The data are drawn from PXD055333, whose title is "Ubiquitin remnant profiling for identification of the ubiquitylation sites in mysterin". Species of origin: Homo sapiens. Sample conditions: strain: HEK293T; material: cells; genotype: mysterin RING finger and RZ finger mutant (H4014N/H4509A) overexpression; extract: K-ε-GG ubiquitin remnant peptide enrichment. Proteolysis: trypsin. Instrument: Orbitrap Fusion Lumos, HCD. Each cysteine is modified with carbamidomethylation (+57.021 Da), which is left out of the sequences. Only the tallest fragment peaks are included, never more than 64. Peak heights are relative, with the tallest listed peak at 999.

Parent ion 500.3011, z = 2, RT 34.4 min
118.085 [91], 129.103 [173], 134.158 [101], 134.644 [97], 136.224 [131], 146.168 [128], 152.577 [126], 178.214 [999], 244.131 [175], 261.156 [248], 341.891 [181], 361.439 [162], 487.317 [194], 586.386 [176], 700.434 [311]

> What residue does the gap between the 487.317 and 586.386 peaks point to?
The spacing of 99.069 matches valine (V), whose residue mass is 99.068.

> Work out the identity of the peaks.
129.103,y1-H2O
244.131,y2-NH3
261.156,y2
487.317,y4
586.386,y5
700.434,y6

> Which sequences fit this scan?
* GK[GG]NVLINK	very high